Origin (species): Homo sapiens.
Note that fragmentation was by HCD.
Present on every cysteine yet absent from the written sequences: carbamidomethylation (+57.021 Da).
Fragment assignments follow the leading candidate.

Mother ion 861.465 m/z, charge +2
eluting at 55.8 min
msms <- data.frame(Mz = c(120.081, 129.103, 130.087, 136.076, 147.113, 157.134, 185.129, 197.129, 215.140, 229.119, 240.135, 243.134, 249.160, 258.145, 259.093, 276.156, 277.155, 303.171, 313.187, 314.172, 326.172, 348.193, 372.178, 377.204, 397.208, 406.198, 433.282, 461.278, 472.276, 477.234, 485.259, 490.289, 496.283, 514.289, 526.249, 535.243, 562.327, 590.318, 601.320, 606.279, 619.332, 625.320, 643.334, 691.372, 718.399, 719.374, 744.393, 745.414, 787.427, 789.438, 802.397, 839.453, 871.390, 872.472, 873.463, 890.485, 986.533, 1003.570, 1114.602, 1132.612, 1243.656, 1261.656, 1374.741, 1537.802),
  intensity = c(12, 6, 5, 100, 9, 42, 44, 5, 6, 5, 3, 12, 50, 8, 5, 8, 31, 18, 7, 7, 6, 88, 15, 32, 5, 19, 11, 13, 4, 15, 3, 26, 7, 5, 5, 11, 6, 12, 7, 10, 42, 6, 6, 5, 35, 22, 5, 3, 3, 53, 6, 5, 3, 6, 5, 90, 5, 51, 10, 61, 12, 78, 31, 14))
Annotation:
y1 +K 147.113
y2 +E 276.156
y3 +T 377.204
y4 +L 490.289
y5 +E 619.332
y6 +V 718.399
y7 +A 789.438
y8 +T 890.485
y9 +L 1003.570
y10 +E 1132.612
y11 +E 1261.656
y12 +L 1374.741
y13 +Y 1537.802
b2 +AI 185.129
b3 +Y 348.193
b4 +L 461.278
b5 +E 590.318
y1-18 129.103
y1-17 130.087
y2-18 258.145
y4-18 472.276
y5-18 601.320
y8-18 872.472
y8-17 873.463
y10-18 1114.602
y11-18 1243.656
a2 157.134
a4 433.282
a5 562.327
int LT-18 197.129
int LT 215.140
int VE 229.119
int LE 243.134
int IY-28 249.160
int EE 259.093
int IY 277.155
int LEE 372.178
int YLE 406.198
int LEEL 485.259
int YLEE 535.243
imm. Y 136.076
Putative peptide: AIYLEELTAVELTEK (confidence 0.99)
Protein match: Alpha-globin transcription factor CP2 (TFCP2, Q12800); Protein positions: 429-443; Order taken from the database: A1-I2